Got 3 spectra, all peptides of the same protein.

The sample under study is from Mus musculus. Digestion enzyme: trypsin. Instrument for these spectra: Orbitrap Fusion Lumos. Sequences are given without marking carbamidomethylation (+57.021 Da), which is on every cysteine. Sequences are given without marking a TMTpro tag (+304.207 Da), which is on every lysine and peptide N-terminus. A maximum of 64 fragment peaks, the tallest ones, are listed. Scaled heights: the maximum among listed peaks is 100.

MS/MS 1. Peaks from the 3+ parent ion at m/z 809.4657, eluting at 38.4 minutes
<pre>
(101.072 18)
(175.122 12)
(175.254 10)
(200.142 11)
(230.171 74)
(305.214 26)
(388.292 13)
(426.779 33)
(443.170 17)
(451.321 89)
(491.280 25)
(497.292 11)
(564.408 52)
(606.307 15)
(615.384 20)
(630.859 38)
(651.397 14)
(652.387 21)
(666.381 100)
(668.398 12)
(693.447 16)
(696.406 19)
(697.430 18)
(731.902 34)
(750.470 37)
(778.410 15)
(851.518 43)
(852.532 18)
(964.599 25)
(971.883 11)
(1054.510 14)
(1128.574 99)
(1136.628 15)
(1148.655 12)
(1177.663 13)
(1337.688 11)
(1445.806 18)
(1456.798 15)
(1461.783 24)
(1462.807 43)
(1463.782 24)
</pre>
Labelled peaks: 451.321 y1 +K | 564.408 y2 +L | 693.447 y3 +E | 750.470 y4 +G | 851.518 y5 +T | 964.599 y6 +L | 852.532 b2 +KD | 426.779 b2²⁺ | 630.859 b6²⁺ | 666.381 b7²⁺ +A | 1462.807 b8 +M | 731.902 b8²⁺ | 1148.655 y8-H2O | 305.214 whole tag
Hits:
#1 KDYTSGAMLTGELK - 99%

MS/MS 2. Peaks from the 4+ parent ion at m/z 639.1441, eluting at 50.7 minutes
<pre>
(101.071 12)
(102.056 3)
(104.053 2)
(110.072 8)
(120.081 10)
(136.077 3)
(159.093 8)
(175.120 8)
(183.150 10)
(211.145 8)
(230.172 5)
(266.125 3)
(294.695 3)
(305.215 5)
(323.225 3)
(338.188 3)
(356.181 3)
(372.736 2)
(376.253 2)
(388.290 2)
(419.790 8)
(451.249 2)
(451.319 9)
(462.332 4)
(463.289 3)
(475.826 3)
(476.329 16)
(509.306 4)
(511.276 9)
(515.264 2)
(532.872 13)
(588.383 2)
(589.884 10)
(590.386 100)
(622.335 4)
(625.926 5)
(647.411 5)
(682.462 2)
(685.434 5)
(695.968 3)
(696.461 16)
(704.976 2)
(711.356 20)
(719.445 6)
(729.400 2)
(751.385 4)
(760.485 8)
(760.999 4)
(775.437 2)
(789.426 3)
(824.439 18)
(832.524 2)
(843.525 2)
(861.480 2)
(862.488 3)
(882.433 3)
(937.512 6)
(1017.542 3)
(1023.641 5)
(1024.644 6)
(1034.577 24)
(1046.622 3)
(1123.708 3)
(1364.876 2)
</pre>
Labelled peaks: 175.120 y1 +R | 511.276 y4 +HQA | 711.356 y6 +AE | 356.181 y6²⁺ | 824.439 y7 +I | 1034.577 y9 +PL | 419.790 b2²⁺ +KT | 476.329 b3²⁺ +L | 532.872 b4²⁺ +I | 590.386 b5²⁺ +D | 696.461 b7²⁺ +VL | 760.485 b8²⁺ +Q | 1017.542 y9-NH3 | 183.150 PL-CO internal | 211.145 PL internal | 266.125 HQ internal | 101.071 Imm-Q | 102.056 Imm-E | 110.072 Imm-H | 305.215 whole tag
Hits:
#1 KTLIDVLQPLIAEHQAR - 99%

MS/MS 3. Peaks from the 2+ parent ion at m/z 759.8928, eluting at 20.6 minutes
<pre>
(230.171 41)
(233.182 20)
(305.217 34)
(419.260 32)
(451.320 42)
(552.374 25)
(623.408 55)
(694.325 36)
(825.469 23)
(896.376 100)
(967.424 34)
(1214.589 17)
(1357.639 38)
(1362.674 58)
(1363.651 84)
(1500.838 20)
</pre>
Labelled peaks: 451.320 y1 +K | 552.374 y2 +T | 623.408 y3 +A | 825.469 y5 +SD | 419.260 b1 +N | 694.325 b3 +CD | 896.376 b5 +SD | 967.424 b6 +A | 305.217 whole tag
Hits:
#1 NCDSDATK - 99%

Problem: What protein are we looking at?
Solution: Tryptophan--tRNA ligase, cytoplasmic (Wars1, P32921).

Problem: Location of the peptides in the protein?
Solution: NCDSDATK (76-83), KDYTSGAMLTGELK (422-435), KTLIDVLQPLIAEHQAR (436-452).

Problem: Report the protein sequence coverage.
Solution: Coverage 8% (39/481 residues).